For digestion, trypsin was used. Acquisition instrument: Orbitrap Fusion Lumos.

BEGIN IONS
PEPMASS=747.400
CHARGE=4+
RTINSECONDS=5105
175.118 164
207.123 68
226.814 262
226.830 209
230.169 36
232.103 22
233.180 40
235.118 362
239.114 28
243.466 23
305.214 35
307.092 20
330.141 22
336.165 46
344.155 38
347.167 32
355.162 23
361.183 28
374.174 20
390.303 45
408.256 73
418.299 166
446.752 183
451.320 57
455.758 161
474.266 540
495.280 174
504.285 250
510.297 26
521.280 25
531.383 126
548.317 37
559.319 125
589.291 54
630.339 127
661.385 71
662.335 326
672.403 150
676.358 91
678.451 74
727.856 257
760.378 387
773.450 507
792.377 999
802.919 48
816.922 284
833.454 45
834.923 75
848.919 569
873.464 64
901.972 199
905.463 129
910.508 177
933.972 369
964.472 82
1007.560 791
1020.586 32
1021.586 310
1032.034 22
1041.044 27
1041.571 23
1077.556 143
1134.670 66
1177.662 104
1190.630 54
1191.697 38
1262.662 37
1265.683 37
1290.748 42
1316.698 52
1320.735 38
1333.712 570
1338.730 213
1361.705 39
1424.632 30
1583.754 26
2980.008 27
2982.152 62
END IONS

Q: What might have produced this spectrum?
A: (+304.21)-ERPGVM(+15.99)FADMELIGIPHTIVLGDR
Est. probability: 0.98

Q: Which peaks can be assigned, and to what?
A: 175.118 is y(1), 347.167 is y(3), 559.319 is y(5), 672.403 is y(6), 773.450 is y(7), 910.508 is y(8), 455.758 is y(8) 2+, 1007.560 is y(9), 504.285 is y(9) 2+, 1177.662 is y(11), 1290.748 is y(12), 662.335 is b(9) 2+, 727.856 is b(10) 2+, 1583.754 is b(11), 792.377 is b(11) 2+, 848.919 is b(12) 2+, 905.463 is b(13) 2+, 933.972 is b(14) 2+, 330.141 is y(3)-NH3, 446.752 is y(8)-H2O 2+, 495.280 is y(9)-H2O 2+, 1190.630 is b(8)-H2O, 207.123 is internal PH-CO, 235.118 is internal PH, 239.114 is internal HT, 336.165 is internal PHT, 374.174 is internal MEL, 548.317 is internal PHTIV, 305.214 is intact tag
Another precursor seems to contribute: (+304.21)-LLFVEDIGER, charge 2, m/z 747.93; its peaks: 361.183 is y(3), 474.266 is y(4), 531.383 is b(2), 589.291 is y(5), 678.451 is b(3), 964.472 is y(8), 1021.586 is b(6), 1077.556 is y(9), 1134.670 is b(7), 1191.697 is b(8), 1320.735 is b(9)